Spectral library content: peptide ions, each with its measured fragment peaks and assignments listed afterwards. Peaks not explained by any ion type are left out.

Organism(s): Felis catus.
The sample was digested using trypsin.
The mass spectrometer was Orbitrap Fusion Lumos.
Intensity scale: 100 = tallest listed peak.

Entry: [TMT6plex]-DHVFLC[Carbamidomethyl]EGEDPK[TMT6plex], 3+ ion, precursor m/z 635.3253
728.391=22 "b4+" / 581.325=36 "b3+" / 553.330=8 "a3+" / 482.255=28 "b2+" / 473.328=100 "y2+" /
421.239=8 "b5++" / 376.276=29 "y1+" / 364.700=22 "b4++" / 345.194=8 "b1+" / 291.166=14 "b3++" /
290.078=7 "C[Carbamidomethyl]E internal" / 237.168=12 "y2++" / 230.170=65 "intact tag" / 133.043=11 "imm(C(cam))" / 120.081=20 "imm(F)" /
110.071=8 "imm(H)"
Est. probability: 99%